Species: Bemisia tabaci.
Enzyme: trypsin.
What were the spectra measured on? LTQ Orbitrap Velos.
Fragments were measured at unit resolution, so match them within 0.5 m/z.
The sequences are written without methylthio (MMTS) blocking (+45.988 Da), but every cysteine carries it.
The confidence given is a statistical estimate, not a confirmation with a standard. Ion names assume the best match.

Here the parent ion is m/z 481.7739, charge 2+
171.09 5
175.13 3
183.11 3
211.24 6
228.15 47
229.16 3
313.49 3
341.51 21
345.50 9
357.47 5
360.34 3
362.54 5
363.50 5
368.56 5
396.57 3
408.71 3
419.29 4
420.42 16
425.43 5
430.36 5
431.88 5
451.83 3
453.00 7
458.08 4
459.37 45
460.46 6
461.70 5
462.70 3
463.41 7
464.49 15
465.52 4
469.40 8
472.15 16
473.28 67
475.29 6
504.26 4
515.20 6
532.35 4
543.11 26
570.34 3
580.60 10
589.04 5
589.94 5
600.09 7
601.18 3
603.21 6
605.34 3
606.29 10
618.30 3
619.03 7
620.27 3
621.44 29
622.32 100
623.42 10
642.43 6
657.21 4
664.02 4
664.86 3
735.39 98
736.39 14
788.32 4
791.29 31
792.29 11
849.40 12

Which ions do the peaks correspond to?
175.13 y1 +R | 345.50 y3 +GL | 459.37 y4 +N | 622.32 y5 +Y | 735.39 y6 +I | 849.40 y7 +N | 228.15 b2 +IN | 341.51 b3 +I | 504.26 b4 +Y | 618.30 b5 +N | 788.32 b7 +GL | 605.34 y5-17 | 211.24 b2-17 | 460.46 y4 M+1 | 623.42 y5 M+1 | 736.39 y6 M+1

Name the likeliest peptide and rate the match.
INIYNGLR
How sure: very strong

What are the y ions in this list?
y1, y3, y4, y5, y6 and y7.

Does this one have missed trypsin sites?
Missed sites: 0.

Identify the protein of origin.
J domain-containing protein (BEMITA_LOCUS8193, A0A9P0AC25), residues 355 to 362.

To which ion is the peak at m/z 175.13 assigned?
The signal at m/z 175.13 corresponds to y1, namely the last residue (R), charge 1+.